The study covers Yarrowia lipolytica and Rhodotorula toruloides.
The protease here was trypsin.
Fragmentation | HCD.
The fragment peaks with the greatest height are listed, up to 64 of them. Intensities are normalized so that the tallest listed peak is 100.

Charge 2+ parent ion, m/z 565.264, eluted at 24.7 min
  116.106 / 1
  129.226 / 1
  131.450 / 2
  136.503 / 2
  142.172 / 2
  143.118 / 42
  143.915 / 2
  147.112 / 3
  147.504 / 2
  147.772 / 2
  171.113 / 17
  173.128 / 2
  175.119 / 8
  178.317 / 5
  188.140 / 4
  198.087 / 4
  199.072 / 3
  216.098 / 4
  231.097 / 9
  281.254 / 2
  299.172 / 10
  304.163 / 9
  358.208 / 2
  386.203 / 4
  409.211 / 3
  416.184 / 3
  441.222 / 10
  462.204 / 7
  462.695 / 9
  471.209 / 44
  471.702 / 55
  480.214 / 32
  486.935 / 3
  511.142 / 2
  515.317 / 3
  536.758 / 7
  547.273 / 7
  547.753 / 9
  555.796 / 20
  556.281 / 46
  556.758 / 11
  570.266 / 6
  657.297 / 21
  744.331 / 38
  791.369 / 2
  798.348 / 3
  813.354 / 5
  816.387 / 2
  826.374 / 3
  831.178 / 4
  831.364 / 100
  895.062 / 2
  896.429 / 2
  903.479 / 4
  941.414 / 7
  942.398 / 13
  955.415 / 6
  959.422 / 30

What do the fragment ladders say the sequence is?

A precursor at m/z 565.264 with charge 2+ means a neutral mass of 1128.513 Da.

y series, read from the C-terminus, starting from water plus a proton (19.018):
y1 175.119: +156.101 = R
y2 304.163: +129.044 = E
y3 441.222: +137.059 = H
y4 570.266: +129.044 = E
y5 657.297: +87.031 = S
y6 744.331: +87.034 = S
y7 831.364: +87.033 = S
y8 959.422: +128.058 = Q
From the last y ion up to MH+: 170.10 = a gap that could be A + V, or G + L/I

b ladder (N-terminus first), start = proton (1.007):
b2 171.113: +170.106 = a gap that could be A + V, or G + L/I
b3 299.172: +128.059 = Q
b4 386.203: +87.031 = S
b(n) 826.374: +440.171 = a gap, left open
b(n) 955.415: +129.041 = E
Difference between MH+ less water and the last b ion: 156.10 = R

So far the sequence reads [gap 170.106]QSSSEHER, with masses in place of the unread parts.

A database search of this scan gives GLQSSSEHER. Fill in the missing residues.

170.106: GL, 170.106 by calculation
The whole peptide comes to 1128.516 Da, against 1128.513 measured.

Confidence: very high
Ions assigned:
175.12 → y1+
304.16 → y2+
441.22 → y3+
570.27 → y4+
657.30 → y5+
744.33 → y6+
831.36 → y7+
416.18 → y7++
959.42 → y8+
480.21 → y8++
536.76 → y9++
171.11 → b2+
299.17 → b3+
386.20 → b4+
826.37 → b8+
955.42 → b9+
813.35 → y7-H2O+
941.41 → y8-H2O+
942.40 → y8-NH3+
471.21 → y8-H2O++
471.70 → y8-NH3++
143.12 → a2+
358.21 → a4+
556.76 → parent-NH3++
198.09 → int QS-H2O
216.10 → int QS